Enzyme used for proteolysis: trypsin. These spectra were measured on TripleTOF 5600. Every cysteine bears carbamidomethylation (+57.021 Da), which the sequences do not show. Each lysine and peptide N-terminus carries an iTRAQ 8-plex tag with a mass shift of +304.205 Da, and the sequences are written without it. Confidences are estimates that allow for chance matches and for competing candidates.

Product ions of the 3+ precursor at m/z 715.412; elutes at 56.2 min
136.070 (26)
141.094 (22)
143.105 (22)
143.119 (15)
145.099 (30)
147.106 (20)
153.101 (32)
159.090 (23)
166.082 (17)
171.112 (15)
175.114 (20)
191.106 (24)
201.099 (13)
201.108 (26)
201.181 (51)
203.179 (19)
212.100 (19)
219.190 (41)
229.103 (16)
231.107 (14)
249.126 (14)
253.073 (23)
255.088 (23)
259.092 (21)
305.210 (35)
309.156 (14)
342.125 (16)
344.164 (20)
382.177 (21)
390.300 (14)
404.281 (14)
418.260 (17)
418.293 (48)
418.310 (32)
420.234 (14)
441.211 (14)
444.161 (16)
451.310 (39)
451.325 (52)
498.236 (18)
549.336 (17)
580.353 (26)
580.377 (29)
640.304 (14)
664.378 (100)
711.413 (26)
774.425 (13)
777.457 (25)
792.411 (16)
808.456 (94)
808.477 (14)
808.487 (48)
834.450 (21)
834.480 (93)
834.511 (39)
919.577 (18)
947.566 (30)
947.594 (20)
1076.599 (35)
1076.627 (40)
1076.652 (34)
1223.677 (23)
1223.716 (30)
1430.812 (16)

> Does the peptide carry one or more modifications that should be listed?
Negative.

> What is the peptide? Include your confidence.
LMDLGLEFIPMEK
Probability: 99%

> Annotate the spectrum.
390.300: a1, 418.293: b1, 451.325: y1, 549.336: b2, 580.353: y2, 664.378: b3, 711.413: y3, 777.457: b4, 808.456: y4, 834.480: b5, 947.566: b6, 1076.599: b7, 1223.677: b8

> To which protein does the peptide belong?
NAD-dependent epimerase/dehydratase domain-containing protein (Ahy_B07g087064, A0A444YB57), residues 294 to 306; the same sequence is also encoded elsewhere (other genes: 1).

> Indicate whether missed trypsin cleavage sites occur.
There are none.

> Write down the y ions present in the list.
y1, y2, y3 and y4.

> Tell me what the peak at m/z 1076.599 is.
Peak at m/z 1076.599, assigned b7: the first 7 residues (LMDLGLE), charge 1+.